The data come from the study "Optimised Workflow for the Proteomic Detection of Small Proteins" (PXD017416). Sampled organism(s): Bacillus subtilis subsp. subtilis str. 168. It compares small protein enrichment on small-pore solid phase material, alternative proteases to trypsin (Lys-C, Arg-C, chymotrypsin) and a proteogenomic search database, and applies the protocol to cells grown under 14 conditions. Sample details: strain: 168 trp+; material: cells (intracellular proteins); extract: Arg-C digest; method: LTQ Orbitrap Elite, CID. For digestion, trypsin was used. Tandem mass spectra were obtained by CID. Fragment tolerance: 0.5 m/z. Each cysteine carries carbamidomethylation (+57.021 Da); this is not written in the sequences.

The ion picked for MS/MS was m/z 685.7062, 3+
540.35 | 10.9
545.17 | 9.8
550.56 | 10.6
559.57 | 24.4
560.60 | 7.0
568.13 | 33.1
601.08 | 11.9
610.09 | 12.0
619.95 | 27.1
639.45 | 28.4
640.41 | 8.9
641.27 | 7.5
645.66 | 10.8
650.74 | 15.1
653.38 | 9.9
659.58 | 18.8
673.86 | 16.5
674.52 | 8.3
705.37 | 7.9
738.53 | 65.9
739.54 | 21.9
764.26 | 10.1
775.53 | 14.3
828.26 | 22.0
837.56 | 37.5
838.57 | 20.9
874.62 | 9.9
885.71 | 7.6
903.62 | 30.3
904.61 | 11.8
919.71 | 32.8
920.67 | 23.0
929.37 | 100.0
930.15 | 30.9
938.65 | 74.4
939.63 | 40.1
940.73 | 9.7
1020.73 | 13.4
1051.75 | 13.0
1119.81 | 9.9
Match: VVSDKMDKTITVVVETYK
Conf.: 99%
Formula: C91H155N21O30S | Precursor error: -0.1 ppm | Intensity explained: 70% | Cleavages seen: 11 of 17 | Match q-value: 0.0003 | Precursor neutral mass: 2054.097 Da | Residues whose order the peaks leave open: S3-D4, M6-D7, E15-K18
Peak identities:
540.35 | 10.9 y4
545.17 | 9.8 ?
550.56 | 10.6 b10-H2O(2+)
559.57 | 24.4 b10(2+)
560.60 | 7.0 ?
568.13 | 33.1 ?
601.08 | 11.9 b11-H2O(2+)
610.09 | 12.0 b11(2+)
619.95 | 27.1 y16(3+)
639.45 | 28.4 y5
640.41 | 8.9 y5 13C
641.27 | 7.5 ?
645.66 | 10.8 ?
650.74 | 15.1 ?
653.38 | 9.9 ?
659.58 | 18.8 b12(2+)
673.86 | 16.5 ?
674.52 | 8.3 ?
705.37 | 7.9 ?
738.53 | 65.9 y6
739.54 | 21.9 y6 13C
764.26 | 10.1 y13(2+)
775.53 | 14.3 b7
828.26 | 22.0 y14(2+)
837.56 | 37.5 y7
838.57 | 20.9 y7 13C
874.62 | 9.9 ?
885.71 | 7.6 ?
903.62 | 30.3 b8
904.61 | 11.8 b8 13C
919.71 | 32.8 ?
920.67 | 23.0 ?
929.37 | 100.0 y16(2+)
930.15 | 30.9 ?
938.65 | 74.4 y8
939.63 | 40.1 y8 13C
940.73 | 9.7 ?
1020.73 | 13.4 ?
1051.75 | 13.0 y9
1119.81 | 9.9 ?